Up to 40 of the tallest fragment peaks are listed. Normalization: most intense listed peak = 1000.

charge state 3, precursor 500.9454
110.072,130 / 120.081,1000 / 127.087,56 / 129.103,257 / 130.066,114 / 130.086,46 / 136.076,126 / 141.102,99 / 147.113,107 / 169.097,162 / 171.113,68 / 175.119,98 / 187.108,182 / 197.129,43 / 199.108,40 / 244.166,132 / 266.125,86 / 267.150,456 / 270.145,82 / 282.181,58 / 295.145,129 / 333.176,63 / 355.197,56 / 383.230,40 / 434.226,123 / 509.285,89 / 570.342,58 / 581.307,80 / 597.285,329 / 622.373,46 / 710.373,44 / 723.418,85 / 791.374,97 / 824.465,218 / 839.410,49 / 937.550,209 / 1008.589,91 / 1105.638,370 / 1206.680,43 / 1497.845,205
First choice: FFTPALTTIHQPK
Reliability: 0.99
Precursor mass error: +0.5 ppm
Share of listed intensity explained: 71%
Bond coverage: 10 of 12
Protein match: HTH-type transcriptional repressor PurR (purR, A0A411ITF9)
Neutral mass: 1499.814 Da
Fragment matches:
- imm F, 120.081
- a(2), 267.150
- y(10), 1105.638
- y(1)-H2O, 129.103
- y(7), 824.465
- y(8), 937.550
- internal-PA, 169.097
- y(2), 244.166
- imm H, 110.072
- b(2), 295.145
- y(1), 147.113
- internal-PA-CO, 141.102
- y(9), 1008.589
- y(4), 509.285
- internal-HQ, 266.125
- y(6), 723.418
- internal-TPA, 270.145
- internal-TP-CO, 171.113
- internal-PAL, 282.181
- y(3)-NH3, 355.197
- y(5), 622.373
- y(1)-NH3, 130.086
- y(11), 1206.680
- internal-TPAL, 383.230
- internal-TP, 199.108

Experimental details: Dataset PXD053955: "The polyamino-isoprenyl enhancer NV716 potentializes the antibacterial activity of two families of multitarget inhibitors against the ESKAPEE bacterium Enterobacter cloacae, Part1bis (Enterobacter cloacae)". Sample organism: Enterobacter cloacae. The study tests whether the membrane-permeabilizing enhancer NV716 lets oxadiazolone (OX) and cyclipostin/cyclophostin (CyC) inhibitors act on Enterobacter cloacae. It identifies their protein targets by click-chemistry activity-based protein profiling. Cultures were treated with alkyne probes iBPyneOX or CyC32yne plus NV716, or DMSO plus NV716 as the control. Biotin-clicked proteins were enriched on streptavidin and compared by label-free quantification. Sample details: strain: ATCC 23355; material: cell lysate; extract: streptavidin enrichment of click-labelled proteins. Proteins were cut into peptides with trypsin. Spectrometer: Q Exactive Plus. Fragment peaks have been charge-reduced to 1+ wherever their charge could be determined.